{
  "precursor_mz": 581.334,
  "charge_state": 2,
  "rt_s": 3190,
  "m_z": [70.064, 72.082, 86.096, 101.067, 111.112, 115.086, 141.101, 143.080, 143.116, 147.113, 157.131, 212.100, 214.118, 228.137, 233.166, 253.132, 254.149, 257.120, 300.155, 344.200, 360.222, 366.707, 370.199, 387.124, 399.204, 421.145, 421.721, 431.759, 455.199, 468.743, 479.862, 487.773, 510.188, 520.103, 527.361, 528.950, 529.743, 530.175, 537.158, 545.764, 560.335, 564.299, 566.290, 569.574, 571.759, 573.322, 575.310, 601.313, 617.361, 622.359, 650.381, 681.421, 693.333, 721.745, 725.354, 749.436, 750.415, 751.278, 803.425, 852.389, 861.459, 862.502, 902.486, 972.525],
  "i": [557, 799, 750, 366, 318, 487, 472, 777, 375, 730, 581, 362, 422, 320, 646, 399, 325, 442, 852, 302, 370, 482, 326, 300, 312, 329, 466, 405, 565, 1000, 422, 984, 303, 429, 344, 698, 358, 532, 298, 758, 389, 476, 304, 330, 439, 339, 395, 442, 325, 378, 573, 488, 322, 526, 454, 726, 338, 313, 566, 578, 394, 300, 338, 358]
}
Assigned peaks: no ion series assigned
Assignment: unidentified

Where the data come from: The biological source of the sample is Morus alba. Experimental condition: material: suspension culture cells; extract: total protein, phenol extraction, tryptic digest. Enzyme: trypsin. Instrument used: 6550 iFunnel Q-TOF LC/MS. Fragmentation used: CID.